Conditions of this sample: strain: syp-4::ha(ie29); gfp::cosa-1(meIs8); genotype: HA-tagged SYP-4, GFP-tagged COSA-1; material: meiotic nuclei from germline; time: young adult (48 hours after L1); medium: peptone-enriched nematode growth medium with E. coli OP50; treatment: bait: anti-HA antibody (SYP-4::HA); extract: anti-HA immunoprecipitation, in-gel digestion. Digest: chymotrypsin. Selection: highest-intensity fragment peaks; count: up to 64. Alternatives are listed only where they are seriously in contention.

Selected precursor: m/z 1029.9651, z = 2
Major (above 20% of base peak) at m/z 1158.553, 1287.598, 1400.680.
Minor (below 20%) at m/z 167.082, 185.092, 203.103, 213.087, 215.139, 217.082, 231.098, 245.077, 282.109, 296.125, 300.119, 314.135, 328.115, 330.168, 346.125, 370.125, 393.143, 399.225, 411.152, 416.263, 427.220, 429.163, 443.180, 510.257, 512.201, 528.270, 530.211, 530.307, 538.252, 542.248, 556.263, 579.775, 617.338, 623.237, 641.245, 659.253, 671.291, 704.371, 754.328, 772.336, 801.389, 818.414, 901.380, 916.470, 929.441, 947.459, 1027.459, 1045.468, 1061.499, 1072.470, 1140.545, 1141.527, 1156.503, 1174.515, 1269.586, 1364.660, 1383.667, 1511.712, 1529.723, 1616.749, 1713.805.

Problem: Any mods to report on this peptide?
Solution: No modifications to list.

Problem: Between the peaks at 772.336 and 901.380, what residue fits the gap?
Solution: Here the gap is 129.044, a match for glutamate (E) with its residue mass of 129.043.

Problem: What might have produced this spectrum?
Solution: {"TEDPSEIEPNENSSGGGARL": "99%"}

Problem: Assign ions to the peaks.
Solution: 1158.55: y12, 1287.60: y13, 1400.68: y14, 314.14: int. PSE, 296.13: int. PSE-18, 346.13: b3, 818.41: y9, 1141.53: y12-17, 1269.59: y13-18, 1529.72: y15, 429.16: int. EDPS, 427.22: int. PSEI, 1616.75: y16, 704.37: y8, 1713.81: y17, 659.25: b6, 231.10: b2, 185.09: int. PS, 556.26: int. PSEIE, 641.25: b6-18, 1140.55: y12-18, 617.34: y7, 203.10: a2, 530.31: y6, 282.11: int. DPS-18, 1061.50: y11, 772.34: b7, 754.33: b7-18, 213.09: b2-18, 530.21: b5, 947.46: y10, 1511.71: y15-18, 901.38: b8, 167.08: int. PS-18, 512.20: b5-18, 300.12: int. DPS, 217.08: int. SE, 245.08: int. ED, 330.17: int. SEI, 929.44: y10-18, 328.12: b3-18, 443.18: b4, 579.78: y12^2+, 416.26: y4, 801.39: y9-17

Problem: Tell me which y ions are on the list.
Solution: y4, y6, y7, y8, y9, y10, y11, y12, y13, y14, y15, y16 and y17.